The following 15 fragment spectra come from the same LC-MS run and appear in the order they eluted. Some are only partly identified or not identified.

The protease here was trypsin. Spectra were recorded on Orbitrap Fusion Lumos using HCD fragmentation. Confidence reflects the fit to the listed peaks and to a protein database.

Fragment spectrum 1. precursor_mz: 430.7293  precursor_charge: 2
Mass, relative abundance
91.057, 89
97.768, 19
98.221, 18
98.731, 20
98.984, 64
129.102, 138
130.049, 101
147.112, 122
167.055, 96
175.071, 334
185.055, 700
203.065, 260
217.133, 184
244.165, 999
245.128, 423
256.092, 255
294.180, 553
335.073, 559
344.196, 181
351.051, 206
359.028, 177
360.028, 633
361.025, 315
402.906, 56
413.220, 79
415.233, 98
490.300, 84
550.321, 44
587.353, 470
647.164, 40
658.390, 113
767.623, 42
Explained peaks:
y(1)-H2O: 129.102
y(1): 147.112
a(2): 175.071
b(2)-H2O: 185.055
b(2): 203.065
int(PF-CO): 217.133
y(2): 244.165
int(PF): 245.128
b(3)-H2O: 256.092
y(5)++: 294.180
int(PFV): 344.196
int(APFV): 415.233
y(4): 490.300
y(5): 587.353
y(6): 658.390
What it could be:
1. DSAPFVPK | very high, 99%
Molecular formula: C40H61N9O12
Neutral mass: 859.444 Da
Residues whose order the peaks leave open: D1-S2, F5-V6

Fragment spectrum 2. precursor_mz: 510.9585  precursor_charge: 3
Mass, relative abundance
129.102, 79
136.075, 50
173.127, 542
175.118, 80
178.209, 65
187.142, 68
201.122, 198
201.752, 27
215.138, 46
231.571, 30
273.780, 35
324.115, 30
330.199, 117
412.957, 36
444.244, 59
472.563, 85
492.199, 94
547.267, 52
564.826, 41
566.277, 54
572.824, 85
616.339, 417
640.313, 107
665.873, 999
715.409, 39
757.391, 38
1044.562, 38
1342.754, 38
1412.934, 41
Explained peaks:
a(2): 173.127
y(1): 175.118
b(2): 201.122
y(5)++: 330.199
y(10)++: 572.824
y(11)++: 616.339
y(12)++: 665.873
y(13)++: 715.409
y(6)-NH3: 757.391
What it could be:
1. TVVSSGLIDRVTQR | high, 90%
Molecular formula: C64H115N21O22
Neutral mass: 1529.854 Da
Residues whose order the peaks leave open: S5-D9, R10-Q13

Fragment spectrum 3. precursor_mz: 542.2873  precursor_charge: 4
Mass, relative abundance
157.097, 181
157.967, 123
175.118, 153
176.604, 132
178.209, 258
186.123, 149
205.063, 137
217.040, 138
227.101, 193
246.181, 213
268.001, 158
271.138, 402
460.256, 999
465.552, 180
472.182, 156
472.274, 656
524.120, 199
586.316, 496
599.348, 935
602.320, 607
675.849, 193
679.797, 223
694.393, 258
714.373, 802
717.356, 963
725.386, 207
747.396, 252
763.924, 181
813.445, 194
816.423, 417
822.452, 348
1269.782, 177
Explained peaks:
y(2): 246.181
int(MNPE): 472.182
y(4): 472.274
y(5): 586.316
b(11)++: 602.320
b(12)++: 675.849
y(6): 717.356
b(13)++: 725.386
b(7): 747.396
y(7): 816.423
What it could be:
1. FKAEASLKEQAFVMNPEVK | high, 90%
Molecular formula: C98H156N24O29S
Neutral mass: 2165.120 Da
Residues whose order the peaks leave open: F1-L7, K8-A11, P16-E17, V18-K19

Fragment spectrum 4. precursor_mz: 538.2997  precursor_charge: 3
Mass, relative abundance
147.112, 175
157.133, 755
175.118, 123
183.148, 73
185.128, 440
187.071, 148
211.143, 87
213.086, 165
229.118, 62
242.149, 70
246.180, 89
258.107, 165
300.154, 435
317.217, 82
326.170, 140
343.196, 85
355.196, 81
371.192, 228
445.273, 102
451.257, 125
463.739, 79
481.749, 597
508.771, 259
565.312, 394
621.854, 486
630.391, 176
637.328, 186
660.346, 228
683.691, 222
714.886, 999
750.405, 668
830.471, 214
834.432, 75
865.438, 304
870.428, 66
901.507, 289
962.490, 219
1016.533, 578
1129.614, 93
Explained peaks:
y(1): 147.112
a(2): 157.133
b(2): 185.128
int(GE): 187.071
int(LD): 229.118
b(3): 242.149
y(2): 246.180
int(AGE): 258.107
int(GEL): 300.154
y(3): 317.217
a(4): 343.196
b(4): 371.192
y(5): 445.273
y(10)++: 451.257
y(11)++: 508.771
y(12)++: 565.312
y(13)++: 621.854
y(7): 630.391
y(15)++: 714.886
y(16)++: 750.405
y(9): 830.471
y(10): 901.507
y(11): 1016.533
y(12): 1129.614
What it could be:
1. LAGELLDAAEGKGAAVK | very high, 99%
Molecular formula: C70H121N19O24
Neutral mass: 1611.877 Da
Residues whose order the peaks leave open: A9-E10, G11-K12, G13-A14

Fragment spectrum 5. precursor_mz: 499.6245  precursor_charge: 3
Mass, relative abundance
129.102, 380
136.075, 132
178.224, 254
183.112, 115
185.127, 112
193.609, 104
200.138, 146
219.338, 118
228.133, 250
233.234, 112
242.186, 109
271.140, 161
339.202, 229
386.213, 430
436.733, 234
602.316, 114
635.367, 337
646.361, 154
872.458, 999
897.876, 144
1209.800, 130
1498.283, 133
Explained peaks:
y(4)++: 193.609
a(2): 200.138
b(2): 228.133
int(LK): 242.186
int(NGV): 271.140
y(4): 386.213
y(8)++: 436.733
y(12)++: 635.367
y(6): 646.361
y(8): 872.458
What it could be:
1. LNGVLKPELFPGRG | high, 90%
Molecular formula: C69H113N19O18
Neutral mass: 1495.852 Da
Residues whose order the peaks leave open: L1-N2, G3-K6, P7-E8, L9-F10, P11-G14

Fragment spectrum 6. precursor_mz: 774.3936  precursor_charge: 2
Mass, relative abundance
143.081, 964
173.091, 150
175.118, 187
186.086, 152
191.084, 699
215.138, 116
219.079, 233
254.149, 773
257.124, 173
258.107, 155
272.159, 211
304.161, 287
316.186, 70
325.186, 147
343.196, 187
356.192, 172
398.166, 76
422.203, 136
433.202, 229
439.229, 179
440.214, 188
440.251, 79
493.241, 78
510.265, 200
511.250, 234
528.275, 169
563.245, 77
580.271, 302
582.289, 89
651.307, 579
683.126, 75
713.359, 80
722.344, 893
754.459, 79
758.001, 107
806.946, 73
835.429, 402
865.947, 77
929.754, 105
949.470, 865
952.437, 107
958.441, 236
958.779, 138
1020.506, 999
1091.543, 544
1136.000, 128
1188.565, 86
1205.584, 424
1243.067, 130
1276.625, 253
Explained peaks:
int(AA): 143.081
b(2): 173.091
y(1): 175.118
int(AN): 186.086
b(3)-H2O: 254.149
int(ANA): 257.124
b(3): 272.159
y(2): 304.161
b(4)-H2O: 325.186
b(4): 343.196
int(VANA): 356.192
y(3): 433.202
b(5)-H2O: 439.229
b(5)-NH3: 440.214
b(6)-H2O: 510.265
b(6)-NH3: 511.250
b(6): 528.275
y(4)-NH3: 563.245
y(4): 580.271
b(7)-NH3: 582.289
y(5): 651.307
b(8): 713.359
y(6): 722.344
y(7): 835.429
y(8): 949.470
y(9): 1020.506
y(10): 1091.543
y(11)-NH3: 1188.565
y(11): 1205.584
y(12): 1276.625
What it could be:
1. ATVANAANLAAFEER | very high, 99%
Molecular formula: C66H106N20O23
Neutral mass: 1546.773 Da
Residues whose order the peaks leave open: A1-T2

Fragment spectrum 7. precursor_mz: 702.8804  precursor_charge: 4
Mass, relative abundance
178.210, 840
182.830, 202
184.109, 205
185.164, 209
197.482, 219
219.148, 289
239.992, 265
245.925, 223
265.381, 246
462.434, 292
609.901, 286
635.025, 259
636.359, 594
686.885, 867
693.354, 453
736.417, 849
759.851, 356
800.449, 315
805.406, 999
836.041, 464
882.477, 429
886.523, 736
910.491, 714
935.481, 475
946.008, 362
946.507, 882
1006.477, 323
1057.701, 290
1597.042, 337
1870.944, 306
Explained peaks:
a(2): 185.164
y(12)++: 636.359
y(13)++: 686.885
y(14)++: 736.417
y(15)++: 800.449
b(7): 805.406
y(8): 886.523
y(17)++: 910.491
y(18)++: 946.008
What it could be:
1. VLKDEGYIAGYQVTGEAKPSLSIELK | high, 90%
Molecular formula: C127H206N30O41
Neutral mass: 2807.492 Da
Residues whose order the peaks leave open: V1-Y7, G10-Y11, G15-K18, P19-K26

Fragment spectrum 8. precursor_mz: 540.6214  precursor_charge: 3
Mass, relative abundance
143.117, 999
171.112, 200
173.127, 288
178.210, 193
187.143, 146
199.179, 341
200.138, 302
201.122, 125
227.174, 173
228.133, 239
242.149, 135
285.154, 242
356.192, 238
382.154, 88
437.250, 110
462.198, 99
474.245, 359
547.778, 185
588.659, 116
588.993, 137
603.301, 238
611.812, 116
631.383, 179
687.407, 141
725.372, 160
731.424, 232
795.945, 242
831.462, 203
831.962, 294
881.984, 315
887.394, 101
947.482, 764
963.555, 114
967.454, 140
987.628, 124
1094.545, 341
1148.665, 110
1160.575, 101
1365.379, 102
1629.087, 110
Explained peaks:
a(2): 143.117
b(2): 171.112
int(LN-CO): 200.138
int(LN): 228.133
int(LQ): 242.149
b(3): 285.154
int(NLQ): 356.192
y(8)++: 474.245
y(9)++: 547.778
y(10)-NH3++: 603.301
y(10)++: 611.812
y(12)++: 725.372
y(8): 947.482
y(9): 1094.545
What it could be:
1. GLNLQFPMSDELKK | high, 90%
Molecular formula: C72H118N18O22S
Neutral mass: 1618.842 Da
Residues whose order the peaks leave open: G1-L2, P7-K14

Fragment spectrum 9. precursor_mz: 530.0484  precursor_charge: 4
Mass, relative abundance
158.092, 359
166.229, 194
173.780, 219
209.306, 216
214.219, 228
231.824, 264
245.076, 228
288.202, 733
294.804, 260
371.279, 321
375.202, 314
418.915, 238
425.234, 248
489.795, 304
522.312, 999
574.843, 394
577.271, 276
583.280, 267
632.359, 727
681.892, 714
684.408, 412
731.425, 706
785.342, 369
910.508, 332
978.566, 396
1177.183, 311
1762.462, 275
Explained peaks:
a(2): 158.092
int(DE): 245.076
y(8)++: 489.795
y(4): 522.312
y(10)++: 574.843
y(11)++: 632.359
y(12)++: 681.892
y(13)++: 731.425
What it could be:
1. NALDEIVVDGIKTNIPLHR | high, 90%
Molecular formula: C93H157N27O29
Neutral mass: 2116.164 Da
Residues whose order the peaks leave open: N1-I6, G10-I11, K12-I15, P16-R19

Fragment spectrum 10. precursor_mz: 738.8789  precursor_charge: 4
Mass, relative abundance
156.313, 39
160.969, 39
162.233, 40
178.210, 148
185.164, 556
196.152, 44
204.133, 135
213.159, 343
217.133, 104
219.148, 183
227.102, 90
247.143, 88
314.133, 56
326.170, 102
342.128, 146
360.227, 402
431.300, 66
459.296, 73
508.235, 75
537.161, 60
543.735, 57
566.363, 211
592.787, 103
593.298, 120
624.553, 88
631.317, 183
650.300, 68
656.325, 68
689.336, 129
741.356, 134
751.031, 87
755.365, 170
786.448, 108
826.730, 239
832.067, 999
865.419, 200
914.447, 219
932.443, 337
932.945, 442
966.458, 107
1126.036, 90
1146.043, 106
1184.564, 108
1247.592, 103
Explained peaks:
a(2): 185.164
y(2): 204.133
b(2): 213.159
int(FV-CO): 219.148
int(EP): 227.102
int(FV): 247.143
int(PID): 326.170
b(3): 360.227
a(4): 431.300
b(4): 459.296
y(11)++: 592.787
int(PFSNGK): 631.317
y(12)++: 650.300
y(14)++: 755.365
y(24)+++: 832.067
y(8): 865.419
y(18)++: 932.443
y(18)++ 13C: 932.945
y(9): 966.458
y(11): 1184.564
y(24)++: 1247.592
What it could be:
1. VIFVPFSNGKPAGEPIDFATGFRGEDGK | high, 90%
Molecular formula: C136H202N34O40
Neutral mass: 2951.486 Da
Residues whose order the peaks leave open: V1-I2, P5-K10, P11-E14, P15-I16, F18-A19, G21-D26, G27-K28

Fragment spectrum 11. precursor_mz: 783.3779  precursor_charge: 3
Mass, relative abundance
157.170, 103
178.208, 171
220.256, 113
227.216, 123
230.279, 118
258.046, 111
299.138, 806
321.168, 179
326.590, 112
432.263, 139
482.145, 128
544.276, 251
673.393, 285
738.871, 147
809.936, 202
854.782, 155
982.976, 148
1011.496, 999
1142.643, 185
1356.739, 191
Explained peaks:
a(2): 299.138
y(6): 673.393
y(14)++: 809.936
y(17)++: 982.976
y(18)++: 1011.496
y(10): 1142.643
y(12): 1356.739
What it could be:
1. YYGGC(cam)EYVDVVEQLAIDRAK | high, 90%
Molecular formula: C104H158N26O34S
Neutral mass: 2347.112 Da
Residues whose order the peaks leave open: G4-E6, Y7-V8, D9-V10, V11-L14, A15-K20

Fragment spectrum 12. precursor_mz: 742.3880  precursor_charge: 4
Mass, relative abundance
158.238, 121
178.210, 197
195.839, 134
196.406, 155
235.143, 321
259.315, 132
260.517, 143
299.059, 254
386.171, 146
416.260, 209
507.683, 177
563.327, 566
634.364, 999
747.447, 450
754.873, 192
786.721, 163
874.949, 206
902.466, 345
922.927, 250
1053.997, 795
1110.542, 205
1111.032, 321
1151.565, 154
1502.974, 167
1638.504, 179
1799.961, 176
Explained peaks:
a(2): 235.143
y(3): 416.260
y(4): 563.327
y(5): 634.364
y(6): 747.447
b(17)++: 874.949
b(20)++: 1053.997
b(21)++: 1110.542
What it could be:
1. VYAGAPHGFAVTHAQQLNEDLLAFLQR | low, 60%
Neutral mass: 2965.523 Da

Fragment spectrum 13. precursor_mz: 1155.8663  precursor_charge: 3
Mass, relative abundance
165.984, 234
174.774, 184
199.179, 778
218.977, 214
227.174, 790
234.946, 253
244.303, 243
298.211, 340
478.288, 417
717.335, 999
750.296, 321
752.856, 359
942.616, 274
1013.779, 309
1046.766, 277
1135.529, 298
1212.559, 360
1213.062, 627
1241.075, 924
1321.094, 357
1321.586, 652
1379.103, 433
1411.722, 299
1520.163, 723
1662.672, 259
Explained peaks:
a(2): 199.179
b(2): 227.174
b(3): 298.211
y(3): 478.288
y(11)++: 717.335
y(12)++: 752.856
y(19)++: 1135.529
y(21)++: 1212.559
y(21)++ 13C: 1213.062
y(22)++: 1241.075
y(23)++: 1321.094
y(23)++ 13C: 1321.586
y(26)++: 1520.163
What it could be:
1. LIAEPWDC(cam)GPGGYQVGNFAPGWAEWNDRFR | high, 90%
Molecular formula: C159H217N43O44S
Neutral mass: 3464.577 Da
Residues whose order the peaks leave open: P5-D7, P10-G11, G12-F18, P20-D27, R28-R30

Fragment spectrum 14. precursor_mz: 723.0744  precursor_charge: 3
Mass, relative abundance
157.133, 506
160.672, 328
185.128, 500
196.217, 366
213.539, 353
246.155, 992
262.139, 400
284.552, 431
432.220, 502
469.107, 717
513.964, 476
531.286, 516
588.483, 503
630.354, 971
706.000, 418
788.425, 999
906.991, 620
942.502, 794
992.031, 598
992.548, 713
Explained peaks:
a(2): 157.133
b(2): 185.128
y(2): 246.155
y(4): 432.220
y(5): 531.286
y(6): 630.354
y(8): 788.425
y(18)++: 906.991
y(19)++: 942.502
What it could be:
1. AIVAEVNEAAKVALSAVVADAR | high, 90%
Molecular formula: C94H163N27O31
Neutral mass: 2166.201 Da
Residues whose order the peaks leave open: A1-I2, E5-L14, S15-A16, A19-D20, A21-R22

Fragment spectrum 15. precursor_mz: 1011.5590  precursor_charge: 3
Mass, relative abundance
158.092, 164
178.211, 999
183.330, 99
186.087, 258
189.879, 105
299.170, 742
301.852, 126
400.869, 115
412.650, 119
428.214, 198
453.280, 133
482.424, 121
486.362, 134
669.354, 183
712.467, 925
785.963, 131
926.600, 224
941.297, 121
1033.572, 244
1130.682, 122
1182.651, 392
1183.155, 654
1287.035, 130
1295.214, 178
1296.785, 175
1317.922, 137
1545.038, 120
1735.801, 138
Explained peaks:
a(2): 158.092
b(2): 186.087
b(3): 299.170
b(4): 428.214
int(PGIGK): 453.280
b(6): 669.354
y(7): 712.467
y(9): 926.600
y(20)++: 1033.572
y(23)++: 1182.651
y(23)++ 13C: 1183.155
y(13): 1296.785
What it could be:
1. NALEQLGQIVADQLENGAEITLPGIGKLK | high, 90%
Molecular formula: C133H226N36O44
Neutral mass: 3031.655 Da
Residues whose order the peaks leave open: N1-A2, Q5-L6, G7-I9, V10-N16, G17-I20, T21-L22, P23-K29